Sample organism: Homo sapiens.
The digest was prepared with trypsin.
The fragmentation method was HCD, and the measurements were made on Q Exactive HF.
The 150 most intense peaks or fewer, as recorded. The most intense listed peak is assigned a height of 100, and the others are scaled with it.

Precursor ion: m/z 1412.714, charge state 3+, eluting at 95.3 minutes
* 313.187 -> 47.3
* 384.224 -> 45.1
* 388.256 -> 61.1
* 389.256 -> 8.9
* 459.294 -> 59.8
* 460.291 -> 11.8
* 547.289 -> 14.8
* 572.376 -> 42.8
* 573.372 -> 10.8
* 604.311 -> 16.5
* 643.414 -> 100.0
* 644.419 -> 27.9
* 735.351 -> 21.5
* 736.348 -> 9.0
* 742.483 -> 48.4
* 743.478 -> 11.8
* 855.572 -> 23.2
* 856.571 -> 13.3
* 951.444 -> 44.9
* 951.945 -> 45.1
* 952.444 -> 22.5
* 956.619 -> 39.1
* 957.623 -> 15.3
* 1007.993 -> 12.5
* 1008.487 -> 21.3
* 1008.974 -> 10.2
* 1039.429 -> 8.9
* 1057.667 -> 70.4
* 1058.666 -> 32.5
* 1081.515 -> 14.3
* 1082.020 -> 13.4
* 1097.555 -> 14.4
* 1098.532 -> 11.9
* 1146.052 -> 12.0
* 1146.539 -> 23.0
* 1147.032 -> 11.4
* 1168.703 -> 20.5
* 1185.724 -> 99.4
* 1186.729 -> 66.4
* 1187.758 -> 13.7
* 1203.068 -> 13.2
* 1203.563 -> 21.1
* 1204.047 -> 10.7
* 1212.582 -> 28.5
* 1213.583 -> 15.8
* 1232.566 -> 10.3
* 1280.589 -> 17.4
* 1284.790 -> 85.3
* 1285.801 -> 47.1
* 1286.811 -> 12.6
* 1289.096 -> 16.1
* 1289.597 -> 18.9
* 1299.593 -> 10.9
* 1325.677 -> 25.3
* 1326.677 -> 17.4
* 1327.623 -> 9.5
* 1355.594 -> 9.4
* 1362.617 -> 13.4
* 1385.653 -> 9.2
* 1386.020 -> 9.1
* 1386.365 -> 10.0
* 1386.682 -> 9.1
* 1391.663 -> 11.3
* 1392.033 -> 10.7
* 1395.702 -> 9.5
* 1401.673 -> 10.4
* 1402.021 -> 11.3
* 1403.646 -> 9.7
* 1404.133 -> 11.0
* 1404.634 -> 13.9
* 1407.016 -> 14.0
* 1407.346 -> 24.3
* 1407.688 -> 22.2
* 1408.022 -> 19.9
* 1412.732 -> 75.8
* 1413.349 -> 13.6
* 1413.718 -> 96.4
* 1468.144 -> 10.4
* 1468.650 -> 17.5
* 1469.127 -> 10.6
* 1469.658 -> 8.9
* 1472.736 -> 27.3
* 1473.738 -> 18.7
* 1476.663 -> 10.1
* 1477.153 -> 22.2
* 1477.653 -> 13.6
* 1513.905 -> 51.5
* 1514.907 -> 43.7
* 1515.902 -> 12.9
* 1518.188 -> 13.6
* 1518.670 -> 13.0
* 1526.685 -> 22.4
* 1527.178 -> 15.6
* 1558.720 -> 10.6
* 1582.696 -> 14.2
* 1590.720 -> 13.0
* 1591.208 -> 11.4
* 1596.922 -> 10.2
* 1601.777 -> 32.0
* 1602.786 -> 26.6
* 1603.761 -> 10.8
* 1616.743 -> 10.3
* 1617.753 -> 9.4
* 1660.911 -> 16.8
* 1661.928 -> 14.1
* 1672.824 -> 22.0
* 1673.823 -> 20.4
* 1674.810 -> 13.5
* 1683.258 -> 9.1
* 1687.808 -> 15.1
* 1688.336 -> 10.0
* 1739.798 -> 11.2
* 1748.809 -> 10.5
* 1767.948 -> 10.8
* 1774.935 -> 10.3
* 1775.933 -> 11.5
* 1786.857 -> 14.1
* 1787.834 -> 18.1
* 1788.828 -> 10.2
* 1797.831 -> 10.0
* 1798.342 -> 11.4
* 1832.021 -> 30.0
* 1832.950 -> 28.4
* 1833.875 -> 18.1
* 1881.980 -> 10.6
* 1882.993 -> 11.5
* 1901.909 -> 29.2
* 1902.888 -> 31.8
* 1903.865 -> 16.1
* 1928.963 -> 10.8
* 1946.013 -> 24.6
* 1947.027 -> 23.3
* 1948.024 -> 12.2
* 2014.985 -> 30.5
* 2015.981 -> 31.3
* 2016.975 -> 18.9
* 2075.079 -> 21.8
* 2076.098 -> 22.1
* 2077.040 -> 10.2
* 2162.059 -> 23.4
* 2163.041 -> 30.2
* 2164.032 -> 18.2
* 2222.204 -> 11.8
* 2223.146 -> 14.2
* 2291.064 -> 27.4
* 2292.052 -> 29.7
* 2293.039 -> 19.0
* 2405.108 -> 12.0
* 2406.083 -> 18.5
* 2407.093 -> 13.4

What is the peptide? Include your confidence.
AIQAYGMKPHDIFEANDLFENGNM[Oxidation]TQVQTTLVALAGLAK
Confidence: 99%

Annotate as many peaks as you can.
m/z 313.187: b3
m/z 384.224: b4
m/z 388.256: y4
m/z 389.256: y4 13C
m/z 459.294: y5
m/z 547.289: b5
m/z 572.376: y6
m/z 604.311: b6
m/z 643.414: y7
m/z 644.419: y7 13C
m/z 735.351: b7
m/z 736.348: b7 13C
m/z 742.483: y8
m/z 855.572: y9
m/z 856.571: y9 13C
m/z 951.444: b17²⁺
m/z 951.945: b17²⁺ 13C
m/z 952.444: b17²⁺ 13C2
m/z 956.619: y10
m/z 957.623: y10 13C
m/z 1007.993: b18²⁺
m/z 1008.487: b18²⁺ 13C
m/z 1057.667: y11
m/z 1058.666: y11 13C
m/z 1081.515: b19²⁺
m/z 1082.020: b19²⁺ 13C
m/z 1097.555: b10
m/z 1146.052: b20²⁺
m/z 1168.703: y12-NH3
m/z 1185.724: y12
m/z 1186.729: y12 13C
m/z 1203.068: b21²⁺
m/z 1203.563: b21²⁺ 13C
m/z 1212.582: b11
m/z 1213.583: b11 13C
m/z 1284.790: y13
m/z 1285.801: y13 13C
m/z 1286.811: y13 13C2
m/z 1325.677: b12
m/z 1326.677: b12 13C
m/z 1403.646: b25-H2O²⁺
m/z 1407.016: parent-NH3³⁺
m/z 1407.346: parent-NH3³⁺ 13C
m/z 1407.688: parent-NH3³⁺ 13C2
m/z 1408.022: parent-NH3³⁺ 13C3
m/z 1468.144: b26-NH3²⁺
m/z 1468.650: b26-NH3²⁺ 13C
m/z 1472.736: b13
m/z 1473.738: b13 13C
m/z 1476.663: b26²⁺
m/z 1477.153: b26²⁺ 13C
m/z 1477.653: b26²⁺ 13C2
m/z 1513.905: y15
m/z 1514.907: y15 13C
m/z 1515.902: y15 13C2
m/z 1601.777: b14
m/z 1602.786: b14 13C
m/z 1660.911: y16
m/z 1661.928: y16 13C
m/z 1672.824: b15
m/z 1673.823: b15 13C
m/z 1786.857: b16
m/z 1832.021: y18
m/z 1901.909: b17
m/z 1946.013: y19
m/z 1947.027: y19 13C
m/z 1948.024: y19 13C2
m/z 2014.985: b18
m/z 2015.981: b18 13C
m/z 2016.975: b18 13C2
m/z 2075.079: y20
m/z 2076.098: y20 13C
m/z 2162.059: b19
m/z 2291.064: b20
m/z 2292.052: b20 13C
m/z 2293.039: b20 13C2
m/z 2405.108: b21

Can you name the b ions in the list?
b3, b4, b5, b6, b7, b10, b11, b12, b13, b14, b15, b16, b17, b18, b19, b20, b21 and b26.

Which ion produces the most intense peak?
The signal at m/z 643.414 is annotated y7: the last 7 residues (ALAGLAK), charge 1+.

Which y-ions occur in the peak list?
y4, y5, y6, y7, y8, y9, y10, y11, y12, y13, y15, y16, y18, y19 and y20.